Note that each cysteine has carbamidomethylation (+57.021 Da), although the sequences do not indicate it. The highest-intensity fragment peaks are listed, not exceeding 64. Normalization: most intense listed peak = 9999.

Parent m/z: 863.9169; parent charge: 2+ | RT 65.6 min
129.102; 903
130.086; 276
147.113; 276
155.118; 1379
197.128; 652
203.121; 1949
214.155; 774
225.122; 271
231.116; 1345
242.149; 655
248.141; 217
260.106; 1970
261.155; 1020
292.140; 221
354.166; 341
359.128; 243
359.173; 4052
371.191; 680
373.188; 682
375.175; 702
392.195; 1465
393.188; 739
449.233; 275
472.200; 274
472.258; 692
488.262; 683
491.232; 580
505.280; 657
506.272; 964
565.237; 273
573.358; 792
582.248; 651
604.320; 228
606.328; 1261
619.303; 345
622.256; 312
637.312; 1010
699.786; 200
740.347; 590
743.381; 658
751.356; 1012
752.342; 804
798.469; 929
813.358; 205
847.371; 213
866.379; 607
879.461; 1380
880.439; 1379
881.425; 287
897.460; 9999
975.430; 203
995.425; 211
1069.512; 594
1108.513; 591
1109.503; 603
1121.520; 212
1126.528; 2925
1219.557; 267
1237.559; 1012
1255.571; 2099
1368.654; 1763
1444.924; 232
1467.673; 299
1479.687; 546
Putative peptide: VMQLEGGDPGHTIMNK
Match confidence: 99%
Modifications: none
Error: +0.8 ppm
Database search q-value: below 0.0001
Neutral mass: 1725.819 Da
Marked peaks: 147.11 (y(1)), 261.16 (y(2)), 392.20 (y(3)), 505.28 (y(4)), 606.33 (y(5)), 743.38 (y(6)), 897.46 (y(8)), 449.23 (y(8)(2+)), 1069.51 (y(10)), 1126.53 (y(11)), 1255.57 (y(12)), 1368.65 (y(13)), 231.12 (b(2)), 359.17 (b(3)), 472.26 (b(4)), 129.10 (y(1)-H2O), 130.09 (y(1)-NH3), 880.44 (y(8)-NH3), 1108.51 (y(11)-H2O), 1109.50 (y(11)-NH3), 1237.56 (y(12)-H2O), 1479.69 (y(14)-NH3), 740.35 (y(14)-NH3(2+)), 203.12 (a(2)), 214.16 (int(QL-CO)), 242.15 (int(QL)), 260.11 (int(MQ)), 292.14 (int(PGH)), 371.19 (int(QLE)), 373.19 (int(MQL)), 393.19 (int(PGHT)), 506.27 (int(PGHTI)), 637.31 (int(PGHTIM))

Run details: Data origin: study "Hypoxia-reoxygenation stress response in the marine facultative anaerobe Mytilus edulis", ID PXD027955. Species: Mytilus edulis. Conditions of this sample: material: digestive gland mitochondria; extract: phosphoprotein enrichment; treatment: hypoxia-reoxygenation (10 min anoxia, 15 min reoxygenation). Peptides were produced with trypsin as the protease. Mass spectrometer used: Q Exactive.